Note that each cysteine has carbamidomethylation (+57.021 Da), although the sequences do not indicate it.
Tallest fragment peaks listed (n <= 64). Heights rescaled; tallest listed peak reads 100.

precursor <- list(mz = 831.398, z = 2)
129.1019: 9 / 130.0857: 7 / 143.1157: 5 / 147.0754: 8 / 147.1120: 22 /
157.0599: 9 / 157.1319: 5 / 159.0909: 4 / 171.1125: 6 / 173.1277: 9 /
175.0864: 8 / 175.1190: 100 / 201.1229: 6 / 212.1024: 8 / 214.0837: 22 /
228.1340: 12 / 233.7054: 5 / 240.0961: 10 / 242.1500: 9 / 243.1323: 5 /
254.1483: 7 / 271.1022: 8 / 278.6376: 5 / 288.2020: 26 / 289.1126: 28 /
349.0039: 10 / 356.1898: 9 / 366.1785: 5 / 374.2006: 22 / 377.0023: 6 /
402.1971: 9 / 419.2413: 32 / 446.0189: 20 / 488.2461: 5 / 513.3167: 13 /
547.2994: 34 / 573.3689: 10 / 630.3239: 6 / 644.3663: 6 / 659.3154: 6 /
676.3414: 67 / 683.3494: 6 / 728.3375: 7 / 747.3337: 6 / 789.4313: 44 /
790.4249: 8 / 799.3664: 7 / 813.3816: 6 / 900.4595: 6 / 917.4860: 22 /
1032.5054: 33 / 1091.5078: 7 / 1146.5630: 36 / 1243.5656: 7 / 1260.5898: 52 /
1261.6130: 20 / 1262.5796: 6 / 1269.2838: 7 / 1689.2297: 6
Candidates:
1. SSGGLNNDQIEQMIR (almost certain)
Bond coverage: 11 of 14 | Observed mass: 1660.781 Da | Residues whose order the peaks leave open: S1-G4
What each peak is:
143.1157 int. GL-CO
147.0754 a2
157.0599 b2-H2O
171.1125 int. GL
175.1190 y1
214.0837 b3-H2O
228.1340 int. LN
242.1500 int. QI
243.1323 int. IE
271.1022 b4-H2O
288.2020 y2
289.1126 b4
374.2006 a5
402.1971 b5
419.2413 y3
547.2994 y4
659.3154 y5-NH3
676.3414 y5
789.4313 y6
900.4595 y7-NH3
917.4860 y7
1032.5054 y8
1146.5630 y9
1243.5656 b12
1260.5898 y10

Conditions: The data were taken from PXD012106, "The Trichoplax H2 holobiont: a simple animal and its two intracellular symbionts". This sample is of Trichoplax sp. H2 origin. Recorded for this sample: material: whole animals. Digested with trypsin. The peptide ions were fragmented by HCD; the mass spectrometer was Q Exactive.